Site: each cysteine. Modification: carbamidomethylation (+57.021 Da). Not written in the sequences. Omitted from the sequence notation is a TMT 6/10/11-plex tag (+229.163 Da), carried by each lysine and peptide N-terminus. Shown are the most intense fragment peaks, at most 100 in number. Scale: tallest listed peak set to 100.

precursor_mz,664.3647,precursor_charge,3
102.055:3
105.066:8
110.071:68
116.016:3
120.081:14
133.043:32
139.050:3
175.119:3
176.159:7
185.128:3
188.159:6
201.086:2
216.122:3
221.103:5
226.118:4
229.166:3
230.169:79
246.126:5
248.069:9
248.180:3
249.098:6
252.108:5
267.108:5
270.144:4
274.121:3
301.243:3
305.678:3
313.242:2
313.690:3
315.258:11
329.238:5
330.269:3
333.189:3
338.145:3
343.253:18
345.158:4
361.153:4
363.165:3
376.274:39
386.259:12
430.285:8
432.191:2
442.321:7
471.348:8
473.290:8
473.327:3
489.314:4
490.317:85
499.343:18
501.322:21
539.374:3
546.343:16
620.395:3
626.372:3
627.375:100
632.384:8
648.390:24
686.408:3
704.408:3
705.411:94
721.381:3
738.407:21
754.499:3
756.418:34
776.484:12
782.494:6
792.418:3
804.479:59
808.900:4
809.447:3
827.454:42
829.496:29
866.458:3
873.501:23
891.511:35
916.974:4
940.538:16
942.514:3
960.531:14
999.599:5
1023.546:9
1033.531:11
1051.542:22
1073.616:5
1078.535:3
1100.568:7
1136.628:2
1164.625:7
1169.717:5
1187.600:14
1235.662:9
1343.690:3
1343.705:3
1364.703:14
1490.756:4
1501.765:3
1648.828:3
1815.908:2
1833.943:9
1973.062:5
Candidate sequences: {"ISAFGVSCLAEHNK": "99%"}
PTMs: only the fixed ones
Mass error: +0.5 ppm
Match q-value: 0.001
Organism: Nematostella vectensis
Peptide ends: one end was not made by the enzyme
Identified fragments: 102.055 imm E, 110.071 imm H, 120.081 imm F, 133.043 imm C(cam), 185.128 int. LA, 201.086 int. AE, 230.169 cleaved tag, 246.126 int. CL-CO, 248.069 int. SC, 249.098 int. EH-H2O, 252.108 int. HN, 267.108 int. EH, 274.121 int. CL, 305.678 y3-NH3++, 315.258 a1+, 338.145 int. AEH, 343.253 b1+, 345.158 int. CLA, 361.153 int. SCL, 363.165 int. SAFG, 376.274 y1+, 430.285 b2+, 432.191 int. SCLA, 473.290 y2-NH3+, 473.327 a3+, 490.317 y2+, 501.322 b3+, 620.395 a4+, 627.375 y3+, 648.390 b4+, 705.411 b5+, 738.407 y4-H2O+, 756.418 y4+, 776.484 a6+, 804.479 b6+, 809.447 y5-H2O+, 827.454 y5+, 873.501 b7-H2O+, 891.511 b7+, 940.538 y6+, 1023.546 a8+, 1033.531 b8-H2O+, 1051.542 b8+, 1100.568 y7+, 1136.628 a9+, 1164.625 b9+, 1187.600 y8+, 1235.662 b10+, 1343.690 y10+, 1364.703 b11+, 1490.756 y11+, 1501.765 b12+, 1648.828 y13+

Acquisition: The sample under study is from Nematostella vectensis. Recorded for this sample: material: decellularized mesoglea (extracellular matrix). The protease here was trypsin. The experiment used Q Exactive as its mass spectrometer.